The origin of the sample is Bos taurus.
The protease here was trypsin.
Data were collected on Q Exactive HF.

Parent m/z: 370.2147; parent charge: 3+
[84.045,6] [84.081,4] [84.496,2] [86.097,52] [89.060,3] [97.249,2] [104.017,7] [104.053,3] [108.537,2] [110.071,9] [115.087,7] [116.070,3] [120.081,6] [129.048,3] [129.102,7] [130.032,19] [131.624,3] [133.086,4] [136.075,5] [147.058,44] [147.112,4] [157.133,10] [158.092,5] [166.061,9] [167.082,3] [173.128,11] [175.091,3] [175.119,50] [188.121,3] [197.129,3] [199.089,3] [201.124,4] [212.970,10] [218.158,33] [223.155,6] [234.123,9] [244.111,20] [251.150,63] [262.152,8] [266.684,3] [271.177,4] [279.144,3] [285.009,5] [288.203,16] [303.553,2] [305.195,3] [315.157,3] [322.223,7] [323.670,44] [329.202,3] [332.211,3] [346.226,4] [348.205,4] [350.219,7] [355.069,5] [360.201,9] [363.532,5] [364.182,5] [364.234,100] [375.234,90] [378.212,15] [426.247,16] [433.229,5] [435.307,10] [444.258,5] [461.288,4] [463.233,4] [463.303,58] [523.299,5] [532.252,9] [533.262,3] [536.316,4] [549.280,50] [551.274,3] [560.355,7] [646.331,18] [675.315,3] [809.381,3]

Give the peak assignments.
175.12	y1
288.20	y2
375.23	y3
188.12	y3(2+)
549.28	y4
646.33	y5
323.67	y5(2+)
251.15	b2
364.23	b3
463.30	b4
560.36	b5
158.09	y1-17
271.18	y2-17
532.25	y4-17
315.16	y5-17(2+)
346.23	b3-18
223.16	a2
435.31	a4
173.13	internal SL-28
197.13	internal VP
201.12	internal SL
350.22	internal HLV
86.10	imm(L/I)
110.07	imm(H)

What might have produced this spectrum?
IHLVPC(+71.04)SLR, probability 0.99

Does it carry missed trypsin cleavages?
No missed sites.